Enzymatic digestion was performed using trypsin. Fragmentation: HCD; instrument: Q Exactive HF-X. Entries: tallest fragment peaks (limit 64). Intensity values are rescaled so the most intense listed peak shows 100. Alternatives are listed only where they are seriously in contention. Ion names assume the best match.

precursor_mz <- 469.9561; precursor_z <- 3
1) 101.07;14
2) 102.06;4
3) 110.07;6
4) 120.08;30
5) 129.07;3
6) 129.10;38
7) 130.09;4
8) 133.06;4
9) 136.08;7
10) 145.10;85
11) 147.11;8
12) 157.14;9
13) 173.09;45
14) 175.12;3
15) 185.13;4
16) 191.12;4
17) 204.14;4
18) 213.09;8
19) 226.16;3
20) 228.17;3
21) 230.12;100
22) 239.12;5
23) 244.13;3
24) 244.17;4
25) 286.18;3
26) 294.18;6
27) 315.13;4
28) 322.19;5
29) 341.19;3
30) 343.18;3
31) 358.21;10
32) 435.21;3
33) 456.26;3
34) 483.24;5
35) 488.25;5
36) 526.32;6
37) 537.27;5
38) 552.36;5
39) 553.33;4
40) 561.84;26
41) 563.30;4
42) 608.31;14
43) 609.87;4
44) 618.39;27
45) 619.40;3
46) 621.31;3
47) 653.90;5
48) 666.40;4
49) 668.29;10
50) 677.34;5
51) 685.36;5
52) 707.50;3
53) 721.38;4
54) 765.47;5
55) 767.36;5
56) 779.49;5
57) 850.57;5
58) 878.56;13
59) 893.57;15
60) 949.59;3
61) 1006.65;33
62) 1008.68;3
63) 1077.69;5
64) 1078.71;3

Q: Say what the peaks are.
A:
133.06 → y1 +N
230.12 → y2 +P
358.21 → y3 +K
526.32 → y9++
561.84 → y10++ +A
618.39 → y11++ +L
653.90 → y12++ +A
173.09 → b2 +TA
286.18 → b3 +L
213.09 → y2-NH3
341.19 → y3-NH3
609.87 → y11-NH3++
145.10 → a2
157.14 → int AL-CO
185.13 → int AL
226.16 → int KP
228.17 → int VK
343.18 → int ADR
456.26 → int LADR

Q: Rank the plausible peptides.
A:
#1 TALADRPLLVKPN | very strong, 99%

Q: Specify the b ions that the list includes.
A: b2 and b3.

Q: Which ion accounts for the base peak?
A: The peak at m/z 230.12 belongs to y2, i.e. the last 2 residues (PN), charge 1+.